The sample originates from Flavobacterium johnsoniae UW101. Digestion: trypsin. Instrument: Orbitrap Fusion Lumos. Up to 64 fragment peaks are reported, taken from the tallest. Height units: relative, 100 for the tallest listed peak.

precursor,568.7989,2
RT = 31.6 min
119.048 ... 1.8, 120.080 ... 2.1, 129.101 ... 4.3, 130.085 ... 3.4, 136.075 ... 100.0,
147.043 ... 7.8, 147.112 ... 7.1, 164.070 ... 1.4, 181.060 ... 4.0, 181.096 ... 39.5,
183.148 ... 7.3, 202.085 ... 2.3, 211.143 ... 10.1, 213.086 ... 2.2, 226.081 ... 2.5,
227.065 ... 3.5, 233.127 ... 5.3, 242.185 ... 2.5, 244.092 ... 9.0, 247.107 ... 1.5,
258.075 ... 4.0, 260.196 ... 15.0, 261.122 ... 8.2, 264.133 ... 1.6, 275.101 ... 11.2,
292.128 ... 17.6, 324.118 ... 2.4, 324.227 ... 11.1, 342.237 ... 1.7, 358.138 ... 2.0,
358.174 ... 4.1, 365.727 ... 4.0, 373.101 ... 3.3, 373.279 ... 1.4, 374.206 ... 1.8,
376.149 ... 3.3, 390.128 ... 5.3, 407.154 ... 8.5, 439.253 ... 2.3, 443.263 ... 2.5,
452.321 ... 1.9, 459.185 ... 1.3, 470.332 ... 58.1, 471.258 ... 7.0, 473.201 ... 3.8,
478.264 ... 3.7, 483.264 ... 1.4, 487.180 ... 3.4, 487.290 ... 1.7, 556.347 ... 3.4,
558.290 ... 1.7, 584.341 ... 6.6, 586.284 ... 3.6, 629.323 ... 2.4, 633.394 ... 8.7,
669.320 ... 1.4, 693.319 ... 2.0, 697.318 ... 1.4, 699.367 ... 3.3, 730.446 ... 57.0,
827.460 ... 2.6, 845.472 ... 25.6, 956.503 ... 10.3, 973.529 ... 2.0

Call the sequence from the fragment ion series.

Precursor m/z 568.7989, charge 2+, neutral mass 1135.583 Da.

y-ion series, C-terminus onward, starting at 19.018 (water plus a proton):
y1 147.112: +128.094 = K
y2 260.196: +113.084 = L/I
y3 373.279: +113.083 = L/I
y4 470.332: +97.053 = P
y5 633.394: +163.062 = Y
y6 730.446: +97.052 = P
y7 845.472: +115.026 = D
y8 973.529: +128.057 = Q
What is left from the last y ion to MH+: 163.06 = Y

b ions in order from the N-terminus, measured from a proton (1.007):
b2 292.128: +291.121 = perhaps Q + Y (order unknown)
b3 407.154: +115.026 = D

Peptide: YQDPYPILK | calculated mass: 1135.591 Da. Caveat: nothing in these steps tells L from I.

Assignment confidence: confident
Peak annotations:
  147.112 y1
  260.196 y2
  373.279 y3
  470.332 y4
  633.394 y5
  730.446 y6
  365.727 y6(2+)
  845.472 y7
  973.529 y8
  292.128 b2
  407.154 b3
  129.101 y1-H2O
  130.085 y1-NH3
  242.185 y2-H2O
  452.321 y4-H2O
  827.460 y7-H2O
  956.503 y8-NH3
  478.264 y8-H2O(2+)
  275.101 b2-NH3
  390.128 b3-NH3
  487.180 b4-NH3
  264.133 a2
  183.148 int(PI-CO)
  211.143 int(PI)
  213.086 int(DP)
  233.127 int(PY-CO)
  244.092 int(QD)
  261.122 int(PY)
  324.227 int(PIL)
  358.174 int(PYP)
  374.206 int(YPI)
  376.149 int(DPY)
  471.258 int(PYPI)
  473.201 int(DPYP)
  487.290 int(YPIL)
  584.341 int(PYPIL)
  136.075 imm. Y